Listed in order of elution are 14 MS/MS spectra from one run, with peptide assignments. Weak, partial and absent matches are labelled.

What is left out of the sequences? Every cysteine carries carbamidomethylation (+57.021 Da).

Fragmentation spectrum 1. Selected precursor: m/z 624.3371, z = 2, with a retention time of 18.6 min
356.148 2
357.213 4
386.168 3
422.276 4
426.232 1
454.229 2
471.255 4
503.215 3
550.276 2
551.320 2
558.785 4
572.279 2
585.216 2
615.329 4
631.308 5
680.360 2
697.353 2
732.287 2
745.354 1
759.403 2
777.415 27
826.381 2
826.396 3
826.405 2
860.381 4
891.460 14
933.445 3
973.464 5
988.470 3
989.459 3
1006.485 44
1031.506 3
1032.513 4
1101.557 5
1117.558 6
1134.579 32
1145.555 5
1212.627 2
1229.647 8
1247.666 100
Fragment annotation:
422.276	y3
551.320	y4
680.360	y5
777.415	y6
891.460	y7
1006.485	y8
1134.579	y9
357.213	b3
471.255	b4
697.353	b6
826.396	b7
973.464	b8
1101.557	b9
759.403	y6-H2O
988.470	y8-H2O
989.459	y8-NH3
1117.558	y9-NH3
558.785	y9-H2O^2
454.229	b4-NH3
615.329	prec-H2O^2
1247.666	prec
356.148	internal PEE
503.215	internal PEEF
631.308	internal PEEFK
Best hit: LKDNPEEFKK
Assignment confidence: secure, 99%
Lower-ranked matches: none in contention
Precursor error: +3.1 ppm
Share of listed intensity explained: 86%
Neutral mass: 1246.660 Da

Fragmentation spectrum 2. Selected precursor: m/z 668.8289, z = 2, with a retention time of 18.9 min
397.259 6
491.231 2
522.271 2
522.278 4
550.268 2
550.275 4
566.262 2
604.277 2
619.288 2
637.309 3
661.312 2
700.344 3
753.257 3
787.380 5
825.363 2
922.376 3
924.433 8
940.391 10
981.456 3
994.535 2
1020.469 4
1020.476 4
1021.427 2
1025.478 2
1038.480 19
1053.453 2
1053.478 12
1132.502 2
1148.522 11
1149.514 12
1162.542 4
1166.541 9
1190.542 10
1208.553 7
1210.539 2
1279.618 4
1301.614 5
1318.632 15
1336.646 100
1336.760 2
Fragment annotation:
397.259	y3
700.344	y6
787.380	y7
924.433	y8
981.456	y9
491.231	y9^2
1038.480	y10
1166.541	y11
1279.618	y12
550.275	b6
637.309	b7
825.363	b9
940.391	b10
1053.478	b11
1190.542	b12
1020.469	y10-H2O
1148.522	y11-H2O
1149.514	y11-NH3
619.288	b7-H2O
922.376	b10-H2O
522.278	a6
1025.478	a11
1162.542	a12
1336.646	prec
Best hit: GLQGGHSGMDIHK
Assignment confidence: secure, 99%
Lower-ranked matches: none in contention
Precursor error: +5.9 ppm
Share of listed intensity explained: 81%
Neutral mass: 1335.643 Da

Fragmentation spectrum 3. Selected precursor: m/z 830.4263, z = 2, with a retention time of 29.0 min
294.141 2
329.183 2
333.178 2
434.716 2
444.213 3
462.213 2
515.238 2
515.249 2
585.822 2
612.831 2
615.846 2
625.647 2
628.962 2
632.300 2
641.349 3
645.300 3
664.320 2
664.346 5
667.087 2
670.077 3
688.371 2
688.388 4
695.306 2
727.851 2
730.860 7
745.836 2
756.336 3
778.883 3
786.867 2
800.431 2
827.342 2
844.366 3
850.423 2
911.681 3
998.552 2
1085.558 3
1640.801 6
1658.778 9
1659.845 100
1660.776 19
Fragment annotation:
333.178	y3
462.213	y4
688.388	y6
730.860	y13^2
329.183	b3
444.213	b4
515.249	b5
844.366	b8
1085.558	b10
664.346	b12^2
998.552	y9-H2O
827.342	b8-NH3
1659.845	prec
Best hit: AKEDAEAEKLIEDAK
Assignment confidence: secure, 99%
Lower-ranked matches: none in contention
Precursor error: +1.1 ppm
Share of listed intensity explained: 61%
Neutral mass: 1658.838 Da

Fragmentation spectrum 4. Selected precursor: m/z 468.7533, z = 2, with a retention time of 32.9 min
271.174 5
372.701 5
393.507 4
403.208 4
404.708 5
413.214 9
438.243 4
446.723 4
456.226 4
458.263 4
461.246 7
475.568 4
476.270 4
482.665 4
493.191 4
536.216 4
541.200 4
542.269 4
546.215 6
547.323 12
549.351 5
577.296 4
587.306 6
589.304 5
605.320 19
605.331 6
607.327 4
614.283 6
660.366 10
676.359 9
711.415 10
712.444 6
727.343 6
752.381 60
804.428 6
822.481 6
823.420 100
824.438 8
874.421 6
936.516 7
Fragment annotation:
476.270	y4
605.320	y5
752.381	y6
823.420	y7
461.246	b4
458.263	y4-H2O
587.306	y5-H2O
403.208	y7-H2O^2
493.191	internal FEES
Best hit: IAFEESLK
Assignment confidence: probable, 95%
Lower-ranked matches: none in contention
Precursor error: -4.6 ppm
Share of listed intensity explained: 53%
Neutral mass: 935.492 Da

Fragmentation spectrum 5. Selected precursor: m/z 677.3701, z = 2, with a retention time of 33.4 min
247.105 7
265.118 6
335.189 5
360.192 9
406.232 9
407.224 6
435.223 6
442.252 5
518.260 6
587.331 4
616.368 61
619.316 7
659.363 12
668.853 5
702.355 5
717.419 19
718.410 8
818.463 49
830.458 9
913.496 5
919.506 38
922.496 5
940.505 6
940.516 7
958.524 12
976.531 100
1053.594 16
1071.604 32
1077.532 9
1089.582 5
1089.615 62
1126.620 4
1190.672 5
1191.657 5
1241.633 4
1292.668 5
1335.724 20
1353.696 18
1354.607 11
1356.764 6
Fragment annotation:
335.189	y3
406.232	y4
616.368	y6
717.419	y7
818.463	y8
919.506	y9
976.531	y10
1089.615	y11
1190.672	y12
265.118	b2
435.223	b4
958.524	y10-H2O
1071.604	y11-H2O
587.331	y12-NH3^2
247.105	b2-H2O
360.192	b3-H2O
518.260	b5-H2O
619.316	b6-H2O
668.853	prec-NH3^2
Best hit: YTLGTTTPLASTK
Assignment confidence: secure, 99%
Lower-ranked matches: none in contention
Precursor error: +5.1 ppm
Share of listed intensity explained: 72%
Neutral mass: 1352.726 Da

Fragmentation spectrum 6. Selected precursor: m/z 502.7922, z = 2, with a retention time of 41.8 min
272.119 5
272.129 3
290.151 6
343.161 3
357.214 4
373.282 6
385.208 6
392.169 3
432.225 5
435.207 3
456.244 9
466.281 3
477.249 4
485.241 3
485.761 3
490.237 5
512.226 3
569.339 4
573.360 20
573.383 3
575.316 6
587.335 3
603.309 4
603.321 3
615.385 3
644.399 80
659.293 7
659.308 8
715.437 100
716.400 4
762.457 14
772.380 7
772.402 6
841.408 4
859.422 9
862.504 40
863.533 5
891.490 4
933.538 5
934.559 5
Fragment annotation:
373.282	y3
573.360	y5
644.399	y6
715.437	y7
862.504	y8
933.538	y9
290.151	b3
432.225	b5
343.161	internal AAAE
385.208	internal AAEL
Best hit: AAFAAAELLK
Assignment confidence: secure, 99%
Lower-ranked matches: none in contention
Precursor error: -0.4 ppm
Share of listed intensity explained: 65%
Neutral mass: 1003.570 Da

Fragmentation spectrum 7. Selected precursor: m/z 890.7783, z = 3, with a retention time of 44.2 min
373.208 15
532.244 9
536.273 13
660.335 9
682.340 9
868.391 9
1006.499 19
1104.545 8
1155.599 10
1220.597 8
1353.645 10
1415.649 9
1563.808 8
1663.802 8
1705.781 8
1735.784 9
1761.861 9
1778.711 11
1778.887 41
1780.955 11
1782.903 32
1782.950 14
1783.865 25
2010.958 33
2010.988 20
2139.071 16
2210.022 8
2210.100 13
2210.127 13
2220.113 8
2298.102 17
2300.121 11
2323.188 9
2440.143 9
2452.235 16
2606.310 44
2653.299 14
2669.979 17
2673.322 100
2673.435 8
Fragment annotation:
373.208	y3
536.273	y4
2010.958	y17
2139.071	y18
2210.100	y19
2323.188	y20
2452.235	y21
532.244	b5
660.335	b6
1155.599	b11
2298.102	b20
1778.887	y15-CH4SO
Best hit: MSEIAKPALDVVM(ox)DDEVKFYPEK
Assignment confidence: probable, 90%
Lower-ranked matches: none in contention
Precursor error: +6.1 ppm
Share of listed intensity explained: 30%
Neutral mass: 2669.313 Da

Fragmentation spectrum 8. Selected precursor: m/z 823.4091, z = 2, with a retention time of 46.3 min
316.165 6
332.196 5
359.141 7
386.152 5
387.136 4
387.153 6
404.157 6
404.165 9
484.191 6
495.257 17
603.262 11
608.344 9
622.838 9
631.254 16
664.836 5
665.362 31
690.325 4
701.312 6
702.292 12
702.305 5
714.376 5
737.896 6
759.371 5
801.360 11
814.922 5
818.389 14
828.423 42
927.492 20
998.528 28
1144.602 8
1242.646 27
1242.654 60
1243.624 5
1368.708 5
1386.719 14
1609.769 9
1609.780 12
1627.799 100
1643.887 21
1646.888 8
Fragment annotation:
332.196	y3
495.257	y4
608.344	y5
665.362	y6
828.423	y7
927.492	y8
998.528	y9
1242.654	y11
1386.719	y13
759.371	y14^2
404.157	b4
818.389	b8
1368.708	y13-H2O
386.152	b4-H2O
387.136	b4-NH3
484.191	b5-NH3
631.254	b6-NH3
701.312	b7-H2O
702.292	b7-NH3
801.360	b8-NH3
316.165	internal PFA
Best hit: QMGSPFAVYGIYNAK
Assignment confidence: secure, 99%
Lower-ranked matches: none in contention
Precursor error: +4.0 ppm
Share of listed intensity explained: 55%
Neutral mass: 1644.804 Da

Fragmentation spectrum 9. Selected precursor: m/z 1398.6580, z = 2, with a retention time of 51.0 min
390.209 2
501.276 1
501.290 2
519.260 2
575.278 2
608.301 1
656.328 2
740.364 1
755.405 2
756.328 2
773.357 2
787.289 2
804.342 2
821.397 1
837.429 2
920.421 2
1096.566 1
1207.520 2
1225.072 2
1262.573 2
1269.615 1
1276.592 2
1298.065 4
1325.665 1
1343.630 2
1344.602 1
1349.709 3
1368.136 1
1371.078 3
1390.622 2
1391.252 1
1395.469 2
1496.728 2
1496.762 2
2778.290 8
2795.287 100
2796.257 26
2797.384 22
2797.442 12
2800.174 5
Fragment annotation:
390.209	y3
519.260	y4
656.328	b6
755.405	b7
837.429	b8-NH3
Best hit: DALLENVVVNDGVSDYTDGSITENTR
Assignment confidence: uncertain, 60%
Lower-ranked matches: none in contention
Neutral mass: 2795.301 Da

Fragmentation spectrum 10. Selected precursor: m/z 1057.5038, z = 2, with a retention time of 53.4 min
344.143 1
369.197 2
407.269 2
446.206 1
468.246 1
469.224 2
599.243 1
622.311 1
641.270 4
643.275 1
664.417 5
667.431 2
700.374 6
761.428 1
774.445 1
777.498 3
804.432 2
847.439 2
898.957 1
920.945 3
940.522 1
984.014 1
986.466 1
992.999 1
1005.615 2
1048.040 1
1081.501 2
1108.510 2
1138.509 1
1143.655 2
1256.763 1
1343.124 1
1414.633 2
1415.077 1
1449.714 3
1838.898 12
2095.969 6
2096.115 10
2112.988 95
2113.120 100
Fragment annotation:
469.224	y3
641.270	y5
1081.501	y9
1138.509	y10
1414.633	y12
1838.898	y16
700.374	b7
847.439	b8
Best hit: SGMPTILFEGGHFVGDYMR
Assignment confidence: probable, 90%
Lower-ranked matches: none in contention
Precursor error: +8.0 ppm
Share of listed intensity explained: 11%
Neutral mass: 2112.993 Da

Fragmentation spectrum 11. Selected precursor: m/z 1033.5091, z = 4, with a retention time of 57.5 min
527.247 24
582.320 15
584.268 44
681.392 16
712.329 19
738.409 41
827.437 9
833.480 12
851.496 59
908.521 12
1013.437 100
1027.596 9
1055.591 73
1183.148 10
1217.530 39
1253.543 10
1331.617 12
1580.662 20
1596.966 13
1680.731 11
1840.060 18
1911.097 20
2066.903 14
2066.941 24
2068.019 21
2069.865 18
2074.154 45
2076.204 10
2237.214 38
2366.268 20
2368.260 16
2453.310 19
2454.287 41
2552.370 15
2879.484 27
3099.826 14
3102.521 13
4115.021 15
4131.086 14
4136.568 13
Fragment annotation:
1596.966	y15
1840.060	y17
1911.097	y18
2074.154	y19
2237.214	y20
2366.268	y21
2453.310	y22
2552.370	y23
1253.543	b11
Best hit: YIGAIDNNYDNPNDVSEYYAQDALNALIKGEPIKTTK
Assignment confidence: probable, 90%
Lower-ranked matches: none in contention
Precursor error: -1.1 ppm
Share of listed intensity explained: 21%
Neutral mass: 4130.007 Da

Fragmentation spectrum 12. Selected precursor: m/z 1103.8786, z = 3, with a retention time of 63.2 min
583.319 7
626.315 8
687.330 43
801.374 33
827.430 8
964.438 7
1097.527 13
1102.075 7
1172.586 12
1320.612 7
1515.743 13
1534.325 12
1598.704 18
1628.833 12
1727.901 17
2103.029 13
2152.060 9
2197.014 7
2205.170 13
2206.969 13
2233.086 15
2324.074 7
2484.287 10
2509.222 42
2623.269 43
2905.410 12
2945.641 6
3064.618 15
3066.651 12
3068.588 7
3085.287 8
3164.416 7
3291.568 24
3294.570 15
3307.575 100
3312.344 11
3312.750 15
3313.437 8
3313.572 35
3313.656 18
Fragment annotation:
687.330	y6
801.374	y7
964.438	y8
1320.612	y11
1515.743	b15
1628.833	b16
1727.901	b17
2233.086	b21
2509.222	b23
2623.269	b24
2905.410	b27
Best hit: TGFRPGDAADTALIELVDFNELYNPNAEEK
Assignment confidence: probable, 90%
Lower-ranked matches: none in contention
Precursor error: +9.1 ppm
Share of listed intensity explained: 36%
Neutral mass: 3308.614 Da

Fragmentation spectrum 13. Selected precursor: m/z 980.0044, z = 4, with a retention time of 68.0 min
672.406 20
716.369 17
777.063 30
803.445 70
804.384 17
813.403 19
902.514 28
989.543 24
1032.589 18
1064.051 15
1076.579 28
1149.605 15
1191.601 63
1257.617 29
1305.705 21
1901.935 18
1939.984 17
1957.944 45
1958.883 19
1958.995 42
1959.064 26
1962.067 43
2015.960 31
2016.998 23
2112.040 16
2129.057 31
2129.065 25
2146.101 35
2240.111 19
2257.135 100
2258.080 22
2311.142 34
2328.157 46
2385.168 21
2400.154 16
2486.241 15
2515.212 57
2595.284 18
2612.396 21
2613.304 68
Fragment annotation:
672.406	y6
803.445	y7
902.514	y8
989.543	y9
1076.579	y10
1191.601	y11
1901.935	b17
2015.960	b18
2129.065	b19
2257.135	b20
2328.157	b21
2385.168	b22
1257.617	b23^2
2613.304	b24
2112.040	b19-NH3
2240.111	b20-NH3
2311.142	b21-NH3
2595.284	b24-H2O
1958.995	prec^2
Best hit: IVFQGNDHSETVLKDFANLQAGEVIDSSVMNLNALK
Assignment confidence: probable, 90%
Lower-ranked matches: none in contention
Precursor error: +5.3 ppm
Share of listed intensity explained: 57%
Neutral mass: 3915.988 Da

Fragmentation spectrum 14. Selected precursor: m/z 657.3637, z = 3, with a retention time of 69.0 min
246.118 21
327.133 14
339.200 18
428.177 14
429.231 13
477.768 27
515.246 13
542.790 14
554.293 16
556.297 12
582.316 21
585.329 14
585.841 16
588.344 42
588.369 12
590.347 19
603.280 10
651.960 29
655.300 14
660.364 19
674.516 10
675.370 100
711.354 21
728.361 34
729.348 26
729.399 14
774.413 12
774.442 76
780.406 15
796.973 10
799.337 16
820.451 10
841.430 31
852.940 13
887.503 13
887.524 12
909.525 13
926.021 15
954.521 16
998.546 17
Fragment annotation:
588.344	y6
675.370	y7
774.442	y8
887.524	y9
728.361	b7
841.430	b8
954.521	b9
998.546	y10-H2O
Best hit: QAAITNEILEIVSGAEALK
Assignment confidence: probable, 90%
Lower-ranked matches: none in contention
Precursor error: -2.0 ppm
Share of listed intensity explained: 40%
Neutral mass: 1969.069 Da

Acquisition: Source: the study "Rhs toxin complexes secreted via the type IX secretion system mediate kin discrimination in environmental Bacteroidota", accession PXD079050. The biological source of the sample is Chryseobacterium nematophagum. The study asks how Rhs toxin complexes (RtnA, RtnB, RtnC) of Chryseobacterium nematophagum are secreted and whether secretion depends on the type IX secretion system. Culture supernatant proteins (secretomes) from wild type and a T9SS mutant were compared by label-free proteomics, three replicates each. The sample: material: culture supernatant (secreted proteins); time: overnight culture; extract: TCA precipitation. The digest was prepared with trypsin. Measured on timsTOF HT.